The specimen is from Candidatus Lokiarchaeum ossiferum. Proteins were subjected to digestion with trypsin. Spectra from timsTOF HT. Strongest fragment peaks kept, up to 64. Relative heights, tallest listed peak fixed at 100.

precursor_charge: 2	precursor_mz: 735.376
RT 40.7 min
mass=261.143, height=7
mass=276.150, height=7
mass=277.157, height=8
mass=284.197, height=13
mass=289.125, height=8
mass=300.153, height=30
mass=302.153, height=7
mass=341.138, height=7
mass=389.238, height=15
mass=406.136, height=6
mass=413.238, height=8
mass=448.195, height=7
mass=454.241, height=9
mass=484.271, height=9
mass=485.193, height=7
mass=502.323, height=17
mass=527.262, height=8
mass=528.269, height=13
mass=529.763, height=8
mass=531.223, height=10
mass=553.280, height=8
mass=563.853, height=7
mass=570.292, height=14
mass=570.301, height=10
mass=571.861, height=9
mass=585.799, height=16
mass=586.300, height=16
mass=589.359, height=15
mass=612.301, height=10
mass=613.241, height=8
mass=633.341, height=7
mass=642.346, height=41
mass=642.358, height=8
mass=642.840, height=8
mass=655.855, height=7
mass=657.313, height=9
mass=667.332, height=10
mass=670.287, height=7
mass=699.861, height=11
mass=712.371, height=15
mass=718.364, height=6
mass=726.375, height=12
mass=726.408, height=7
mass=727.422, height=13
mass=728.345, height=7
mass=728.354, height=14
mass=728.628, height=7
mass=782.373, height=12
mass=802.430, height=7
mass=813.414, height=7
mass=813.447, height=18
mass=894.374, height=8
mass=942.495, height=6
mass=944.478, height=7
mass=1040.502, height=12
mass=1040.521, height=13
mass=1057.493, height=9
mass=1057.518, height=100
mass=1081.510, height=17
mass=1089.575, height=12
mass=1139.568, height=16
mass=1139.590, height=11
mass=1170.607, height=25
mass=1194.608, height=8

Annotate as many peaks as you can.
| m/z | ion |
|---|---|
| 300.153 | b3 |
| 389.238 | y3 |
| 413.238 | b4 |
| 502.323 | y4 |
| 528.269 | b5 |
| 585.799 | y10 2+ |
| 586.300 | y10 2+ iso1 |
| 589.359 | y5 |
| 633.341 | y11-H2O 2+ |
| 642.346 | y11 2+ |
| 657.313 | b6 |
| 699.861 | y12 2+ |
| 726.375 | p-H2O 2+ |
| 726.408 | y6 |
| 813.447 | y7 |
| 942.495 | y8 |
| 1040.502 | y9-NH3 |
| 1057.518 | y9 |
| 1081.510 | b10 |
| 1170.607 | y10 |
| 1194.608 | b11 |

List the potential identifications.
- ADLIDESHSLIEK | confident

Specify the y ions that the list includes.
y3, y4, y5, y6, y7, y8, y9, y10, y11 and y12.